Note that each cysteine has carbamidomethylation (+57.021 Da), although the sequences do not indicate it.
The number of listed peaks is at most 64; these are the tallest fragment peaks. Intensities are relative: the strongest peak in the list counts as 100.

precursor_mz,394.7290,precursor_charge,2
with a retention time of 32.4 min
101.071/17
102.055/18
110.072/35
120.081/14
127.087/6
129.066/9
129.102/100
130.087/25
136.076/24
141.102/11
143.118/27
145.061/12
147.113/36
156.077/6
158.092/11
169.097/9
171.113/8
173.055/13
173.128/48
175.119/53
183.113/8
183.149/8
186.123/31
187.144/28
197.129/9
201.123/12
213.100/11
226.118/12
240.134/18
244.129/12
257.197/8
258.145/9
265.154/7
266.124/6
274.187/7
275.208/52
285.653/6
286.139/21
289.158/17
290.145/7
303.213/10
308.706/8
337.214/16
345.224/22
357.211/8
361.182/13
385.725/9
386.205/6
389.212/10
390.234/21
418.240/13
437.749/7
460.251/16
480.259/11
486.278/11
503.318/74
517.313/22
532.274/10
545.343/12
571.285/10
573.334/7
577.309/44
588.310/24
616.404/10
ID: DGILDKK (near certain, 99%)
Formula: C34H61N9O12
Calculated mass: 787.4440 Da
Cleavages seen: 6 of 6
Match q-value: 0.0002
Species: Mus musculus
Observed mass: 787.443 Da
Order taken from the database: none
Fragment matches: 129.102 (y1-18), 130.087 (y1-17), 145.061 (a2), 147.113 (y1), 173.055 (b2), 257.197 (y2-18), 258.145 (a3), 275.208 (y2), 286.139 (b3), 308.706 (y5(2+)), 337.214 (y6(2+)), 357.211 (int(LDK)), 385.725 (prec-18(2+)), 390.234 (y3), 503.318 (y4), 616.404 (y5)

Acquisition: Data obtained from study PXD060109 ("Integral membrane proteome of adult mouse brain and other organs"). Sample: Mus musculus. The sample: genotype: wild type; material: forebrain; extract: integral membrane fraction (carbonate-extracted); time: adult. The digesting enzyme was trypsin.